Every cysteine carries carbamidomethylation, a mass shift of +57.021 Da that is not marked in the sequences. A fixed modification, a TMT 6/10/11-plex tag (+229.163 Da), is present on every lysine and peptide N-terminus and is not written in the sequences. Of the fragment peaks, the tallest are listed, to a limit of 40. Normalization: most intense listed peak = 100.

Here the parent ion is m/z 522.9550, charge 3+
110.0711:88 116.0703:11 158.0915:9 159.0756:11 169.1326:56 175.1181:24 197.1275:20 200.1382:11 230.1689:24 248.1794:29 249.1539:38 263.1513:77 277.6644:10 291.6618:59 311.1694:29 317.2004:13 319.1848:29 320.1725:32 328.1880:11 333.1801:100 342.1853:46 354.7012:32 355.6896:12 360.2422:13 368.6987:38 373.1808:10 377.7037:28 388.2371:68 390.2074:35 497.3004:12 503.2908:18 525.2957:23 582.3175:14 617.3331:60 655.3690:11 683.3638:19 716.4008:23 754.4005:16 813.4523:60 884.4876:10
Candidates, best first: {"SAHGTAPVNIAGSR": 0.99}
PTMs: only the fixed ones; Elemental formula: C63[13C]4H112N21[15N]O21; Error: -2.9 ppm; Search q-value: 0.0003
Peak labels: b5-H2O^2 = 333.1801 | imm H = 110.0711 | b3^2 = 263.1513 | b2 = 388.2371 | y8 = 813.4523 | y6 = 617.3331 | b4^2 = 291.6618 | internal PV-CO = 169.1326 | b5^2 = 342.1853 | b6-H2O^2 = 368.6987 | y4 = 390.2074 | internal PVN = 311.1694 | b6^2 = 377.7037 | cleaved tag = 230.1689 | y1 = 175.1181 | b3 = 525.2957 | y7 = 716.4008 | internal PV = 197.1275 | b5 = 683.3638 | y5 = 503.2908 | b6 = 754.4005 | b4 = 582.3175 | b1 = 317.2004 | a2 = 360.2422 | a3 = 497.3004 | internal GT = 159.0756 | a5 = 655.3690 | y4-NH3 = 373.1808 | y9 = 884.4876 | y1-NH3 = 158.0915

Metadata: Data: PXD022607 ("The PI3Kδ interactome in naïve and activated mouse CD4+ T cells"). Sample organism: Mus musculus. Conditions of this sample: material: CD4+ T cell blasts; extract: streptavidin affinity purification; mixed: p110δ-AviTag vs control pull-down, unstimulated vs TCR-stimulated. Digestion was done with trypsin. MS instrument: Q Exactive Plus | fragmentation: HCD.